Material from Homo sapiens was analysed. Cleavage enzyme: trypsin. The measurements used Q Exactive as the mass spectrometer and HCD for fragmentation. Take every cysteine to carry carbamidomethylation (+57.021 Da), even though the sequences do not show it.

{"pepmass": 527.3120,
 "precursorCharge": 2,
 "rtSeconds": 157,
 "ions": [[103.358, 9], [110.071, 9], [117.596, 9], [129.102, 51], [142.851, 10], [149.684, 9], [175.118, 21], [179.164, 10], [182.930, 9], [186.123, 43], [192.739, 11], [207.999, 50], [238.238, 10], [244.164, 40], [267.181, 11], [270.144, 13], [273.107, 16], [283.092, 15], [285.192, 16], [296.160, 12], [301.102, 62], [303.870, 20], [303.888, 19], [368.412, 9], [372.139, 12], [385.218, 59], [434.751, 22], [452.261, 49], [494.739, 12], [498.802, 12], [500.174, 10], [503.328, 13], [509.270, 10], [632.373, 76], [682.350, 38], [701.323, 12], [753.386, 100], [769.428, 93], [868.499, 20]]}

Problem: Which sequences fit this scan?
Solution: GKVHESIKR (very strong, 99%)

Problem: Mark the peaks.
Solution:
110.071	imm(H)
175.118	y1
186.123	b2
267.181	b3-H2O
285.192	b3
385.218	y6²⁺
434.751	y7²⁺
498.802	y8²⁺
503.328	y4
632.373	y5
769.428	y6
868.499	y7

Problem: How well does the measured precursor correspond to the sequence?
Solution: The m/z should be 527.3118 in theory, so the error is +0.4 ppm.